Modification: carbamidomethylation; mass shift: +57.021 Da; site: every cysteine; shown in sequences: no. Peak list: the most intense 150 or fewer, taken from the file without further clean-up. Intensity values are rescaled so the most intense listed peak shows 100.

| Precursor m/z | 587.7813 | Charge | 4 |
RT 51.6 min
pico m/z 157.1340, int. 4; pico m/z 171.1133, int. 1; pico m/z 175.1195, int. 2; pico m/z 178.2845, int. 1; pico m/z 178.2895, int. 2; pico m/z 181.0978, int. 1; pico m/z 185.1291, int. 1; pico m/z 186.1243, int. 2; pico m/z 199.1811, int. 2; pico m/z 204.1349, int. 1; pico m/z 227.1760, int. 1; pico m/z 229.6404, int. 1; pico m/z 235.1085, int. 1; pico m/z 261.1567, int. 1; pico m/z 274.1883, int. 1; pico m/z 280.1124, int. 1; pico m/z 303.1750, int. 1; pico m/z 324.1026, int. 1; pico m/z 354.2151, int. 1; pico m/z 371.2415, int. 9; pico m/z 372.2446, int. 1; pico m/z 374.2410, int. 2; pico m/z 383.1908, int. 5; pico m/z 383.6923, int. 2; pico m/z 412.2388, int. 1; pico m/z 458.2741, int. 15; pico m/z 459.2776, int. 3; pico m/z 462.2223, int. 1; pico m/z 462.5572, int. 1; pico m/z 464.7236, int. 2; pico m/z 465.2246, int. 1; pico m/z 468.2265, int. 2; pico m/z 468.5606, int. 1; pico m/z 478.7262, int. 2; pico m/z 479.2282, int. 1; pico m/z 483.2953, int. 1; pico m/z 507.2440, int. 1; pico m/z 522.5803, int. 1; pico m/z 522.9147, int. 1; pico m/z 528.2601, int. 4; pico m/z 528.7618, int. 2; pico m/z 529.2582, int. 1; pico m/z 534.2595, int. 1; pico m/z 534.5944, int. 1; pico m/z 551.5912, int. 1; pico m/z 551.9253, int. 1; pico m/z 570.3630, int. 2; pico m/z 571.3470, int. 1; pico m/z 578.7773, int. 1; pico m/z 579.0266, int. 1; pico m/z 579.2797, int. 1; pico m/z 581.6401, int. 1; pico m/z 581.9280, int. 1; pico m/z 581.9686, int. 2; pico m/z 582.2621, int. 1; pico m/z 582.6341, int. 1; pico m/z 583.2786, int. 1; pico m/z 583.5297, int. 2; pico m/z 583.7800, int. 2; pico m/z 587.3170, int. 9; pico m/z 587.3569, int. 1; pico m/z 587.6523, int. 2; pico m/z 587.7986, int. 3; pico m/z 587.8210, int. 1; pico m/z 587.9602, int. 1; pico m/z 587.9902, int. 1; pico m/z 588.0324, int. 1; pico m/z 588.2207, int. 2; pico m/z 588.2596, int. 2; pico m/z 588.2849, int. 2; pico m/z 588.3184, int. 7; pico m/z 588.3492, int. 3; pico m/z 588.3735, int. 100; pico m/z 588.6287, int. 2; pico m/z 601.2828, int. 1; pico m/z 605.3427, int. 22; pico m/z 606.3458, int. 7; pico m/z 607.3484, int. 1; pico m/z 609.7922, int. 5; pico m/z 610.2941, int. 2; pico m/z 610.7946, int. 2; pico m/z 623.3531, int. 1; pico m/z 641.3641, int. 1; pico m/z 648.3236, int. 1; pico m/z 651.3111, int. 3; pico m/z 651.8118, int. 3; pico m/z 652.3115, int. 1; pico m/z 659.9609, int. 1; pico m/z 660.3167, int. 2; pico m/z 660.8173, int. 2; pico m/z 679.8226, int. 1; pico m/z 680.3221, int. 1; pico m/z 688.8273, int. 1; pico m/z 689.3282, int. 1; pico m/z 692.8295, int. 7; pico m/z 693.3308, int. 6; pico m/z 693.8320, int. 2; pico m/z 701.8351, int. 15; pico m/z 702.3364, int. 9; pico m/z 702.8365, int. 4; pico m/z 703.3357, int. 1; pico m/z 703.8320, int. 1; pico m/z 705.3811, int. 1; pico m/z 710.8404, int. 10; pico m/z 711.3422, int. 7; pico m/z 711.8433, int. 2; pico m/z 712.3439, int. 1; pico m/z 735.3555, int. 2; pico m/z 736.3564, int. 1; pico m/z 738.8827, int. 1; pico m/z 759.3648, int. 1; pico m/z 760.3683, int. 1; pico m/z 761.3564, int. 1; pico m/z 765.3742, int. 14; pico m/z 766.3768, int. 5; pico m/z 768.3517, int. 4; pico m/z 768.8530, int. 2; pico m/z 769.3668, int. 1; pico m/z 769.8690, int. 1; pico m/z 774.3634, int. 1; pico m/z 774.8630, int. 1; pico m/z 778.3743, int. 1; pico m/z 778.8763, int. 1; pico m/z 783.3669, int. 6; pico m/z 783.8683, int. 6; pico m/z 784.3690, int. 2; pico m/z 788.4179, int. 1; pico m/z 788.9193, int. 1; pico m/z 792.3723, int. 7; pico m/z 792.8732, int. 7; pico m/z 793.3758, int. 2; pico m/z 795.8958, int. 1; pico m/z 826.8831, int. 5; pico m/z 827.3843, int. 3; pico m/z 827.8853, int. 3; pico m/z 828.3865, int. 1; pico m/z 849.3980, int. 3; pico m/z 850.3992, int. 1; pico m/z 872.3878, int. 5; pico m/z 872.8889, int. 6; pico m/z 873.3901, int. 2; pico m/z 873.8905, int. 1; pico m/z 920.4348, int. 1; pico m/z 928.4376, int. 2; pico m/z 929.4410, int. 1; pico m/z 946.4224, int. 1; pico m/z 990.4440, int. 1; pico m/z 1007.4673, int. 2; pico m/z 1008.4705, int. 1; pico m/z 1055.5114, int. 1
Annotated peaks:
y1 +R	175.1195
y2 +V	274.1883
y3 +P	371.2415
y3(2+)	186.1243
y4 +S	458.2741
y4(2+)	229.6404
y5 +F	605.3427
y5(2+)	303.1750
y6 +C	765.3742
y6(2+)	383.1908
y7 +Y	928.4376
y7(2+)	464.7236
b8(2+)	478.7262
b9 +V	1055.5114
b9(2+)	528.2601
b10(2+) +Y	609.7922
b11(2+) +T	660.3167
b12(2+) +T	710.8404
b13(2+) +Y	792.3723
b14(2+) +C	872.3878
b14(3+)	581.9280
b16(3+) +FS	659.9609
y3-NH3	354.2151
b10-NH3(2+)	601.2828
b11-H2O(2+)	651.3111
b12-H2O(2+)	701.8351
b13-H2O(2+)	783.3669
precursor-H2O(4+)	583.2786
precursor-NH3(4+)	583.5297
internal-FS	235.1085
internal-YC	324.1026
y3 13C	372.2446
y6(2+) 13C	383.6923
y4 13C	459.2776
y7(2+) 13C	465.2246
b8(2+) 13C	479.2282
b9(2+) 13C	528.7618
b14(3+) 13C	582.2621
precursor-NH3(4+) 13C	583.7800
y5 13C	606.3458
y5 13C2	607.3484
b10(2+) 13C	610.2941
b10(2+) 13C2	610.7946
b11-H2O(2+) 13C	651.8118
b11-H2O(2+) 13C2	652.3115
b11(2+) 13C	660.8173
b12-H2O(2+) 13C	702.3364
b12-H2O(2+) 13C2	702.8365
b12-H2O(2+) 13C3	703.3357
b12(2+) 13C	711.3422
b12(2+) 13C2	711.8433
b12(2+) 13C3	712.3439
y6 13C	766.3768
b13-H2O(2+) 13C	783.8683
b13-H2O(2+) 13C2	784.3690
b13(2+) 13C	792.8732
b13(2+) 13C2	793.3758
b14(2+) 13C	872.8889
b14(2+) 13C2	873.3901
b14(2+) 13C3	873.8905
y7 13C	929.4410
First choice: CGKPFTHQVYTTYCFSPVR (confident, 99%)
Mods: only the fixed ones
Chemical formula: C106H154N28O29S2
Protein: Large ribosomal RNA subunit accumulation protein YceD (yceD, P0AB30)
Residues: 76-94
Organism: Escherichia coli
Observed mass: 2347.096 Da

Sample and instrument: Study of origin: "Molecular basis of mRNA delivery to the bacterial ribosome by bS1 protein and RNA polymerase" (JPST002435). Material from Escherichia coli was analysed. The study examines how the 30S ribosomal subunit is recruited to mRNAs by ribosomal protein bS1 and RNA polymerase, combining cryo-EM, single-molecule fluorescence and whole-cell cross-linking mass spectrometry. These runs are peptide size-exclusion fractions of one cross-linked E. coli sample enriched by RNA polymerase (RpoB) pull-down, each injected once or twice. The sample: fraction: peptide SEC fraction 10. For digestion, trypsin was used. Instrument and fragmentation method: Orbitrap Fusion Lumos, HCD.